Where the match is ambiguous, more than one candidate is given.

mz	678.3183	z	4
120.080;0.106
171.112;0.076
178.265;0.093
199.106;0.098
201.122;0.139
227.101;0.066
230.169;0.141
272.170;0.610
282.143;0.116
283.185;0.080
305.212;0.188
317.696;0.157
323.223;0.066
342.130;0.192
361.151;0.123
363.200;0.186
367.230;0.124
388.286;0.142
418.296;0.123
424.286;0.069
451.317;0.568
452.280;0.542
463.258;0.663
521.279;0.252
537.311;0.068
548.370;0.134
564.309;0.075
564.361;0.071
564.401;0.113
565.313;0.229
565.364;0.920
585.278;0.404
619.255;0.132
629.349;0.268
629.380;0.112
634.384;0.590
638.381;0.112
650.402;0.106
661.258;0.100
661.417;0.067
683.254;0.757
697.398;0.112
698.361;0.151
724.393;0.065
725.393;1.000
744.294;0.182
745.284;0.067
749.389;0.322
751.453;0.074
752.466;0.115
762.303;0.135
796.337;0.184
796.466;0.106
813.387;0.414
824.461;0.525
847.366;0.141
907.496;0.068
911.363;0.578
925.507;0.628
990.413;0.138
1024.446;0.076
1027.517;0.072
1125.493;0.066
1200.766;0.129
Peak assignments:
y2: 272.170
y5: 683.254
y5++: 342.130
y6: 796.337
y7: 911.363
y8: 1024.446
y9: 1125.493
b1: 452.280
b2: 565.364
b3: 725.393
b4: 824.461
b5: 925.507
y5-H3PO4: 585.278
y5-CH4SO: 619.255
y6-H3PO4: 698.361
y7-H3PO4: 813.387
y7-CH4SO: 847.366
y9-H3PO4: 1027.517
b5-H2O: 907.496
a1: 424.286
a3: 697.398
a4: 796.466
int(TP-CO): 171.112
int(TP): 199.106
int(VT): 201.122
int(C[Carbamidomethyl]VT): 361.151
int(PTTC[Carbamidomethyl]SN): 661.258
imm F: 120.080
cleaved tag: 305.212
Best match: [TMTpro]-FIC[Carbamidomethyl]VTPTTC[Carbamidomethyl]SNTIDLPM[Oxidation]S[Phospho]PR
Est. probability: 0.99
Modifications: a TMTpro tag on the N-terminus, carbamidomethylation on C3, carbamidomethylation on C9, oxidation on M17 and phosphorylation on S18
Formula: C106[13C]7H186N27[15N]2O39PS3
Error: -3.6 ppm
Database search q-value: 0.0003

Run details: Protease used: trypsin. Dissociation method: HCD.